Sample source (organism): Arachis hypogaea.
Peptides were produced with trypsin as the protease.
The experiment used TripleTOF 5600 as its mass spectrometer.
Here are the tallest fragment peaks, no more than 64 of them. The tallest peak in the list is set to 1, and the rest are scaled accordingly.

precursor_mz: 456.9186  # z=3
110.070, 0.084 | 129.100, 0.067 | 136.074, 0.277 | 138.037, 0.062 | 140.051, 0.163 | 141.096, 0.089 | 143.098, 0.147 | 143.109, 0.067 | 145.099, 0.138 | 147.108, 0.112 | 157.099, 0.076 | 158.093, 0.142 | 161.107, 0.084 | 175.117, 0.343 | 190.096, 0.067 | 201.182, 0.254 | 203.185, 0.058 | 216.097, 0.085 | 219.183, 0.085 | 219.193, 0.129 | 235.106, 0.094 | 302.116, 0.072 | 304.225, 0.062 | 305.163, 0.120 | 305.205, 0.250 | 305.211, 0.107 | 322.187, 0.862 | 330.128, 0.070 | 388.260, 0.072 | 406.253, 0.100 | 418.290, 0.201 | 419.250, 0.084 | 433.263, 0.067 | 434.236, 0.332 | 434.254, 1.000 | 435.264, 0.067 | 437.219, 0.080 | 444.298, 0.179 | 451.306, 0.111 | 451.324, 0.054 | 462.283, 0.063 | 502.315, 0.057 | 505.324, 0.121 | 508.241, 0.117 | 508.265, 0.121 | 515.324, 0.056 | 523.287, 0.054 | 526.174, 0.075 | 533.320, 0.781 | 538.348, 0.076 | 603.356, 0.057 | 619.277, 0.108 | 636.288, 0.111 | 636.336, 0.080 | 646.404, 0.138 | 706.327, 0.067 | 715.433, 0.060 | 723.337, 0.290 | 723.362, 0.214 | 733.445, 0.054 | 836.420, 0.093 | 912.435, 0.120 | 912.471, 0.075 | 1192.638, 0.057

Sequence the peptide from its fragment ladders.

Given a precursor m/z of 456.9186 and a charge of 3+, the neutral mass equals 1367.734 Da.

y series, reading in from the C-terminus, initial value water plus a proton (19.018):
y1 175.117: +156.099 = R
y2 322.187: +147.070 = F
y4 508.241: +186.054 = maybe A + D, or E + G; order not shown
y6 723.337: +215.096 = maybe N + T, or Q + S; order not shown
y7 836.420: +113.083 = L/I
Whole peptide (MH+) minus the last y ion: 532.32 = maybe D + L/I, or E + V, after taking off the terminal +304.21; order not shown

Starting from a proton (1.007), the b series reads from the N-terminus:
b1 434.254: +433.247 = E with the terminal +304.21
b2 533.320: +99.066 = V
b3 646.404: +113.084 = L/I
b4 733.445: +87.041 = S

From b 733.445, y 508.241 and the neutral mass: 128.06 = Q

Partial sequence: (+304.21)-EVLSQ<gap 186.054>FR. Any L could be I.

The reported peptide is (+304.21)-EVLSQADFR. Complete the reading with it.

186.054 = AD (calculated 186.064)
Its calculated mass is 1367.735 Da, and the precursor gives 1367.734.

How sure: almost certain, 99%
Matched peaks: y1-NH3 at 158.093 | y1 at 175.117 | internal SQ at 216.097 | y2-NH3 at 305.163 | cleaved tag at 305.211 | y2 at 322.187 | a1 at 406.253 | b1 at 434.254 | a2 at 505.324 | y4 at 508.241 | b2 at 533.320 | y5-NH3 at 619.277 | b3 at 646.404 | b4-H2O at 715.433 | y6 at 723.337 | b4 at 733.445 | y7 at 836.420